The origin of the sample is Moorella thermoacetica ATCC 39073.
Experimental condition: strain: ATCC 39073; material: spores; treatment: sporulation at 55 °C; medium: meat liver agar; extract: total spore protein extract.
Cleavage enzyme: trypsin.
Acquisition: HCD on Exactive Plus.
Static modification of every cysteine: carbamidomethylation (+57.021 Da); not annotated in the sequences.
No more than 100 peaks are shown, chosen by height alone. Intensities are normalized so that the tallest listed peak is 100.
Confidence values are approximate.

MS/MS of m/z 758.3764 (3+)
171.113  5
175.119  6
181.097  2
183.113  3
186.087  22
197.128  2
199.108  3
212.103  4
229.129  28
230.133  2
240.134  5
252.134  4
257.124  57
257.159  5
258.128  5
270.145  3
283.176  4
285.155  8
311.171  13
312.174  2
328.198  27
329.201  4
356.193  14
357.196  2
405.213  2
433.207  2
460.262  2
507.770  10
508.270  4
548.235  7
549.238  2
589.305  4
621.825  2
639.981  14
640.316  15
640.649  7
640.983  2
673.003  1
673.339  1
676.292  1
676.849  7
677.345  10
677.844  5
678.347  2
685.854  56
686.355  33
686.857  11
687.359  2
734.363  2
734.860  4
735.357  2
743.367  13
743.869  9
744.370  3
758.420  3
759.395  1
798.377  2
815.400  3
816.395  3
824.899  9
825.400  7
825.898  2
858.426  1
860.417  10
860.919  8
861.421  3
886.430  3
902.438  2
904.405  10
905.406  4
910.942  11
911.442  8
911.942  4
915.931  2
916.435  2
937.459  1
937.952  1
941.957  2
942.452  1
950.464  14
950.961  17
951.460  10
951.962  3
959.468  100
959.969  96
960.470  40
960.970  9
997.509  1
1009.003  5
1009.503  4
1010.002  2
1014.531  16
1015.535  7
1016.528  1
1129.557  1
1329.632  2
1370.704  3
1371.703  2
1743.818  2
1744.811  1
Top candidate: AGGAVPTAYDQIDKAPEERER
Match confidence: 0.99
Theoretical neutral mass: 2272.1084 Da | Precursor mass error: -0.4 ppm | Bond coverage: 16 of 20 | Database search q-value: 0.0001 | Order not shown by the fragments: A1-G3, P16-E17, R19-E20
Fragment ions: 171.11 (int AV) | 175.12 (y1) | 181.10 (int PT-H2O) | 186.09 (b3) | 197.13 (int VP) | 199.11 (int PT) | 229.13 (a4) | 230.13 (a4 isotope) | 252.13 (int PTA-H2O) | 257.12 (b4) | 258.13 (b4 isotope) | 270.15 (int PTA) | 285.16 (int GGAV) | 328.20 (a5) | 329.20 (a5 isotope) | 356.19 (b5) | 357.20 (b5 isotope) | 433.21 (int PTAY) | 460.26 (y3) | 507.77 (y8^2+) | 508.27 (y8^2+ isotope) | 548.24 (int PTAYD) | 549.24 (int PTAYD isotope) | 589.31 (y4) | 621.83 (y10^2+) | 676.29 (int PTAYDQ) | 676.85 (y11-H2O^2+) | 677.35 (y11-NH3^2+) | 677.84 (y11-NH3^2+ isotope) | 678.35 (y11-NH3^2+ 2nd isotope) | 685.85 (y11^2+) | 686.36 (y11^2+ isotope) | 686.86 (y11^2+ 2nd isotope) | 687.36 (y11^2+ 3rd isotope) | 734.36 (y12-H2O^2+) | 734.86 (y12-NH3^2+) | 735.36 (y12-NH3^2+ isotope) | 743.37 (y12^2+) | 743.87 (y12^2+ isotope) | 744.37 (y12^2+ 2nd isotope) | 798.38 (y6-NH3) | 815.40 (y6) | 824.90 (y13^2+) | 825.40 (y13^2+ isotope) | 825.90 (y13^2+ 2nd isotope) | 860.42 (y14^2+) | 860.92 (y14^2+ isotope) | 861.42 (y14^2+ 2nd isotope) | 886.43 (y7) | 910.94 (y15^2+) | 911.44 (y15^2+ isotope) | 911.94 (y15^2+ 2nd isotope) | 950.46 (y16-H2O^2+) | 950.96 (y16-H2O^2+ isotope) | 951.46 (y16-H2O^2+ 2nd isotope) | 951.96 (y16-H2O^2+ 3rd isotope) | 959.47 (y16^2+) | 959.97 (y16^2+ isotope) | 960.47 (y16^2+ 2nd isotope) | 960.97 (y16^2+ 3rd isotope) | 997.51 (y8-NH3) | 1009.00 (y17^2+) | 1009.50 (y17^2+ isotope) | 1010.00 (y17^2+ 2nd isotope) | 1014.53 (y8) | 1015.54 (y8 isotope) | 1129.56 (y9) | 1370.70 (y11) | 1371.70 (y11 isotope)